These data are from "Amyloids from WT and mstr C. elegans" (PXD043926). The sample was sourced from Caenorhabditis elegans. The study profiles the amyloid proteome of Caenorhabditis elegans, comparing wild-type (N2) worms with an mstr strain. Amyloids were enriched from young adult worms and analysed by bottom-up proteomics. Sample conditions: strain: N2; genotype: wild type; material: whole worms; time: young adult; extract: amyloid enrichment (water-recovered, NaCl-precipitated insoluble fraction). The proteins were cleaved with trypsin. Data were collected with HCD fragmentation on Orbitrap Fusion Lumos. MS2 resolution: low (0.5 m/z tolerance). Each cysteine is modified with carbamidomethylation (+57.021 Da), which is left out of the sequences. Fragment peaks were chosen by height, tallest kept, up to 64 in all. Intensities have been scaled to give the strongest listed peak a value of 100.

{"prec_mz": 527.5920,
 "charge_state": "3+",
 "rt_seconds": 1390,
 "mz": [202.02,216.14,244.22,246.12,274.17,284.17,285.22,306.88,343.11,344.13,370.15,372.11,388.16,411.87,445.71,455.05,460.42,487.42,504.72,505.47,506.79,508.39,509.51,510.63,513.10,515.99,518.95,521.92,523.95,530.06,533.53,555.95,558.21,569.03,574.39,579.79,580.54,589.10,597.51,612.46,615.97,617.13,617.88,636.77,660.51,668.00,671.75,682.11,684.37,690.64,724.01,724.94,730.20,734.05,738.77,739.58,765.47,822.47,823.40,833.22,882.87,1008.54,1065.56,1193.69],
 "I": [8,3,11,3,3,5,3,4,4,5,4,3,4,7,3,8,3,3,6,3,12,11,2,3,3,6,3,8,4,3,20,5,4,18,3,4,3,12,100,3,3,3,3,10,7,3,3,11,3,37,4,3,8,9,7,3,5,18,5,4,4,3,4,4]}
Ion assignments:
ion	m/z
y4	508.39
y6 +EK	765.47
y7 +G	822.47
y7++	411.87
y8 +W	1008.54
y9 +G	1065.56
y9++	533.53
y10++ +A	569.03
y11 +G	1193.69
y11++	597.51
y12++ +W	690.64
y13++ +S	734.05
b2 +NS	202.02
b3 +W	388.16
b3-H2O	370.15
parent-H2O+++	521.92
y4 isotope	509.51
y7 isotope	823.40
Candidate peptides: {"NSWGAGWGEKGYIR": "99%"}
Formula: C72H101N21O20
Intensity explained: 56%
Cleavages seen: 9 of 13
Protein match: Cathepsin L-like (cpl-1, O45734)
Species: Caenorhabditis elegans